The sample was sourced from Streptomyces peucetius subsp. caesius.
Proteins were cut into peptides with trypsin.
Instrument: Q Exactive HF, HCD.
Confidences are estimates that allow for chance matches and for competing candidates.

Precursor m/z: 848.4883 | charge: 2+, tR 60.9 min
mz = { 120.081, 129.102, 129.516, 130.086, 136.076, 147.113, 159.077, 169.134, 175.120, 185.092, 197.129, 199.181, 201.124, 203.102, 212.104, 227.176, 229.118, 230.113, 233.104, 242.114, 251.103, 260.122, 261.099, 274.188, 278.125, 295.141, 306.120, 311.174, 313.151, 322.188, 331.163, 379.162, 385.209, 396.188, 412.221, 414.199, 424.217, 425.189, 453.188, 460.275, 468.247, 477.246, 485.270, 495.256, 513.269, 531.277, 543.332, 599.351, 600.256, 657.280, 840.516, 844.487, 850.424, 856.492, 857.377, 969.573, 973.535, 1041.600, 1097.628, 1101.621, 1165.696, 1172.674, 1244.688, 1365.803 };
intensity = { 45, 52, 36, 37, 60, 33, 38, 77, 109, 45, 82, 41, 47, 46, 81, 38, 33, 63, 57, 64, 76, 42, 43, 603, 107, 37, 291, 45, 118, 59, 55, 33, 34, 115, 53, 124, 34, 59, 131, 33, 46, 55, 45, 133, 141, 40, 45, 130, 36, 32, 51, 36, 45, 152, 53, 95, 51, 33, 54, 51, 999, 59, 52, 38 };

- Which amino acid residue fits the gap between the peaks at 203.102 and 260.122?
  The spacing of 57.020 matches glycine (G), whose residue mass is 57.021.

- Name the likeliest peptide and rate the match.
  1. TTGATVPVLGSIPIDVR, 99%

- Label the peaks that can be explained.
  175.12 is y1, 274.19 is y2, 599.35 is y5, 856.49 is y8, 969.57 is y9, 1165.70 is y11, 1365.80 is y13, 203.10 is b2, 260.12 is b3, 331.16 is b4, 531.28 is b6, 1097.63 is b12, 485.27 is y4-NH3, 185.09 is b2-H2O, 242.11 is b3-H2O, 313.15 is b4-H2O, 414.20 is b5-H2O, 513.27 is b6-H2O, 159.08 is int. TG, 169.13 is int. VP-CO, 197.13 is int. VP, 201.12 is int. TV, 212.10 is int. TGA-H2O, 229.12 is int. ID, 230.11 is int. TGA

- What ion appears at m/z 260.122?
  That's b3 at m/z 260.122, in other words the first 3 residues (TTG), charge 1+.